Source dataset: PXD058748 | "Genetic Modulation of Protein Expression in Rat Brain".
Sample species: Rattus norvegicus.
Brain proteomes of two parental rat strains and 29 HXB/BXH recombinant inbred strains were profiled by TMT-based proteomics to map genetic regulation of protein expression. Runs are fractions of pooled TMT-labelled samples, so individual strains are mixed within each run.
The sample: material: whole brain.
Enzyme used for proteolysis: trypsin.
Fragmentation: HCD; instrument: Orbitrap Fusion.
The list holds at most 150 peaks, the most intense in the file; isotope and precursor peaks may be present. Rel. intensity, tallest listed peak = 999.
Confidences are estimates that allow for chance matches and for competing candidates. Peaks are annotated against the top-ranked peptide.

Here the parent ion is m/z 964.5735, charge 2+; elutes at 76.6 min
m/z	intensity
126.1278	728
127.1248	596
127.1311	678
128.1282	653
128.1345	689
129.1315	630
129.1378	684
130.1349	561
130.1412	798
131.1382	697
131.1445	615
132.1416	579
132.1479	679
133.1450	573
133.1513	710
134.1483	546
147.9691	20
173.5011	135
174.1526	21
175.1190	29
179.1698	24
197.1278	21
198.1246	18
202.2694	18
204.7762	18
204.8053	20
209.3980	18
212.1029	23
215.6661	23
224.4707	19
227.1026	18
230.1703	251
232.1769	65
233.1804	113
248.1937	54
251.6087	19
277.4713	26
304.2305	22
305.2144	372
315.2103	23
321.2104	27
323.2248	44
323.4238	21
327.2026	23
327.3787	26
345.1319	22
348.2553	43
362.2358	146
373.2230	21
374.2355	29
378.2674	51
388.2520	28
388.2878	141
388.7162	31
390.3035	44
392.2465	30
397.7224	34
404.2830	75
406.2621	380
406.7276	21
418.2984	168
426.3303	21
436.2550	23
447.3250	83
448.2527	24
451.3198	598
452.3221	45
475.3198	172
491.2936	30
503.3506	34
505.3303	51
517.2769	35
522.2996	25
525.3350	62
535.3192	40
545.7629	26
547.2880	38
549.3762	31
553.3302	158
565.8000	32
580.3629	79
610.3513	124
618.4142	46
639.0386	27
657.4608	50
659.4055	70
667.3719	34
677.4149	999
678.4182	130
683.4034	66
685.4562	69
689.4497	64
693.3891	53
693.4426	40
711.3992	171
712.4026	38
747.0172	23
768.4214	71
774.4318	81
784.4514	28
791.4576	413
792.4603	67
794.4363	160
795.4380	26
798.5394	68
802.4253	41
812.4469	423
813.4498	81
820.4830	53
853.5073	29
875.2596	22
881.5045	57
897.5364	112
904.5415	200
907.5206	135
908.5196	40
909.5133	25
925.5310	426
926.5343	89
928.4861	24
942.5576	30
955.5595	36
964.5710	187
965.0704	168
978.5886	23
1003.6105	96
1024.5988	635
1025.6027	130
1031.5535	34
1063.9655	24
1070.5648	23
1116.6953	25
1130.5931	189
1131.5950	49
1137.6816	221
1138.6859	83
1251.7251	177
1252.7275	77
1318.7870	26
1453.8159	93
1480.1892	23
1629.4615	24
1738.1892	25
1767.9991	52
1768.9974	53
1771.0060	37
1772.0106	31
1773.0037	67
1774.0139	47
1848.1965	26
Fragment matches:
reporter ion: 126.1278
reporter ion: 127.1248
reporter ion: 127.1311
reporter ion: 128.1282
reporter ion: 128.1345
reporter ion: 129.1315
reporter ion: 129.1378
reporter ion: 130.1349
reporter ion: 130.1412
reporter ion: 131.1382
reporter ion: 131.1445
reporter ion: 132.1416
reporter ion: 132.1479
reporter ion: 133.1450
reporter ion: 133.1513
reporter ion: 134.1483
internal NP: 212.1029
internal PE: 227.1026
whole tag: 305.2144
internal VIN: 327.2026
a1: 378.2674
b1: 406.2621
y1: 451.3198
y1 M+1: 452.3221
a2: 525.3350
b2-H2O: 535.3192
b2: 553.3302
y2: 580.3629
b3: 610.3513
y3-H2O: 659.4055
y3: 677.4149
y3 M+1: 678.4182
a4: 683.4034
b4-H2O: 693.3891
b4: 711.3992
b4 M+1: 712.4026
y4-NH3: 774.4318
a5: 784.4514
y4: 791.4576
y4 M+1: 792.4603
b5-H2O: 794.4363
b5-H2O M+1: 795.4380
b5: 812.4469
b5 M+1: 813.4498
a6: 897.5364
y5: 904.5415
b6-H2O: 907.5206
b6-H2O M+1: 908.5196
b6: 925.5310
b6 M+1: 926.5343
precursor-H2O²⁺: 955.5595
precursor²⁺: 964.5710
precursor²⁺ M+1: 965.0704
y6: 1003.6105
b7: 1024.5988
b7 M+1: 1025.6027
y7: 1116.6953
b8: 1137.6816
b8 M+1: 1138.6859
b9: 1251.7251
b9 M+1: 1252.7275
y9: 1318.7870
Interpretation: [+304.2071]-TFGTTIVINPEK[+304.2071]
Confidence: confident
PTMs: a TMTpro tag on the N-terminus and a TMTpro tag on K12
Calculated mass: 1927.1276 Da
Precursor mass error: +2.5 ppm
Share of listed intensity explained: 81%
Bonds covered: 11 of 11
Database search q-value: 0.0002
Protein match: Cullin-4A (Cul4a, B2RYJ3)
Protein positions: 346-357